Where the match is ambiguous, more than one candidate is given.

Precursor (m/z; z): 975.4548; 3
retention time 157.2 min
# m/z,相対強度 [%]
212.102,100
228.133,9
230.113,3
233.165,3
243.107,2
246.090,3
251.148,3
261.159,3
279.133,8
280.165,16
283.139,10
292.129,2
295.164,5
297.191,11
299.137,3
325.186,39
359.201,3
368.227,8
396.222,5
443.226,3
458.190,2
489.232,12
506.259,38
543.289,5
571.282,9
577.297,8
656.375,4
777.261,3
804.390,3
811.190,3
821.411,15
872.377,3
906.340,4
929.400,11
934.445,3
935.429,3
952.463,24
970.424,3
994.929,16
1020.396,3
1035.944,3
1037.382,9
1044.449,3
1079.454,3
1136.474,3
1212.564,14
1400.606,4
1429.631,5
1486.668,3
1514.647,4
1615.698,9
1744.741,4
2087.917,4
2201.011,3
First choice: NTQNLLHMPYGC(cam)GEQNMVLFAPNIY (high)
Mods: carbamidomethylation on C12
Elemental formula: C129H194N34O38S3
Monoisotopic mass: 2923.3455 Da
Intensity explained: 79%
Bond coverage: 16 of 24
Cleavage: one end was not made by the enzyme
Peak labels: PN internal (212.102), PNI internal (325.186), y(4) (506.259), b(8) (952.463), b(17)(2+) (994.929), b(7) (821.411), b(10) (1212.564), y(4)-NH3 (489.232), b(16)(2+) (929.400), APN internal (283.139), b(14) (1615.698), b(5) (571.282), NL internal (228.133), y(5) (577.297), APNI internal (396.222), a(5) (543.289), y(2) (295.164), b(12) (1429.631), b(18) (2087.917), b(18)(2+) (1044.449), NM internal (246.090), b(8)-H2O (934.445), b(13) (1486.668), TQ internal (230.113), b(19) (2201.011), b(18)-NH3(2+) (1035.944), b(8)-NH3 (935.429), LF-CO internal (233.165), b(7)-NH3 (804.390), LF internal (261.159), b(15)(2+) (872.377), LH internal (251.148), b(4) (458.190), QN internal (243.107)

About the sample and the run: Cleavage enzyme: trypsin. Spectra were acquired on Q Exactive Plus.